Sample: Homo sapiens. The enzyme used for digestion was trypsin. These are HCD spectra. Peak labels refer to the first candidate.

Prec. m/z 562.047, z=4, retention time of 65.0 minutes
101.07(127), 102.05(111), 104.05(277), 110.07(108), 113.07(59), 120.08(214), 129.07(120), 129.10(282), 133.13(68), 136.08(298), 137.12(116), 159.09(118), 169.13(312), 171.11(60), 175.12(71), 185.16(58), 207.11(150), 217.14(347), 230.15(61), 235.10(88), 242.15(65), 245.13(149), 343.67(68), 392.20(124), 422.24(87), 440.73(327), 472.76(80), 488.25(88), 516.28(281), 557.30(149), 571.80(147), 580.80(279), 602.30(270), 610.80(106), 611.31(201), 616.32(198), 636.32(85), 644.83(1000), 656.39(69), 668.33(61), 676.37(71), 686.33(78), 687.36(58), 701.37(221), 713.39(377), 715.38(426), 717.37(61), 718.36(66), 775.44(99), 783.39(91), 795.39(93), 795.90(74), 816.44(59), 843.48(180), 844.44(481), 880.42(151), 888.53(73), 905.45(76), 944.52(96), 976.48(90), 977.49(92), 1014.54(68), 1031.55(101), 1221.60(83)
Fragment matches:
mz,ion
101.07,Imm-Q
102.05,Imm-E
104.05,Imm-M
129.07,internal-GA
159.09,Imm-W
171.11,internal-LG
175.12,y1
217.14,internal-ML-28
230.15,a2
242.15,internal-LGA
245.13,internal-ML
422.24,y7^2
472.76,y8^2
488.25,y4
516.28,y9^2
557.30,b4
571.80,y10-18^2
580.80,y10^2
602.30,y5
616.32,y11^2
636.32,y12-17^2
644.83,y12^2
701.37,y13^2
713.39,b6
715.38,y6
816.44,a7
843.48,y7
844.44,b7
944.52,y8
1014.54,b9
1031.55,y9
Candidates, best first:
- KEWLVGMLGAESTKLNNQAR [0.99]
Calculated monoisotopic mass: 2244.1685 Da | Share of listed intensity explained: 61% | Bonds covered: 13 of 19 | Stretches of unproven order: K1-L4, V5-G6, N17-A19